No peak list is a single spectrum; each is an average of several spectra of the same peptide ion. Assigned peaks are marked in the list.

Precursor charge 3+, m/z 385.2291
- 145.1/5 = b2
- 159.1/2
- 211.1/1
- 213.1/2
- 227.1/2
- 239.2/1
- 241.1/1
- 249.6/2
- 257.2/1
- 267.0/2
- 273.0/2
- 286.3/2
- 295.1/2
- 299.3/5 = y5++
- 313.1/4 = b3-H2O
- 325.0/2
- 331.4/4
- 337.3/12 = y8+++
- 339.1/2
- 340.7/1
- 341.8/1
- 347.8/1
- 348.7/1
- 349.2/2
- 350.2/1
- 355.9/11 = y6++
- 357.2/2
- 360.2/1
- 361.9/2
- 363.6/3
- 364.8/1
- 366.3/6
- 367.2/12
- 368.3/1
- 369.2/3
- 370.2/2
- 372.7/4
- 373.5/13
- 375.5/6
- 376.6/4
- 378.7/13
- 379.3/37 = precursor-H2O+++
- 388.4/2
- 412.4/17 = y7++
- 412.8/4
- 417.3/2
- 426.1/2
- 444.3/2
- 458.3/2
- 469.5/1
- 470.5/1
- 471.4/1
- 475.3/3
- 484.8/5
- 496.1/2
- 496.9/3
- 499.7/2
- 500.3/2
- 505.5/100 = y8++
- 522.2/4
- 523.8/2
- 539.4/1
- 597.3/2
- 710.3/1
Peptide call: GSWLLVHTLK
Match probability: 0.98
Mods: none
Intensity explained: 55%
Protein: Shk1 kinase-binding protein 15 (skb15, O74453)
Species: Schizosaccharomyces pombe
Residues whose order the peaks leave open: G1-S2, V6-K10

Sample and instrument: The sample comes from Schizosaccharomyces pombe. Acquired with CID fragmentation. Fragment m/z values are accurate only to about 0.5.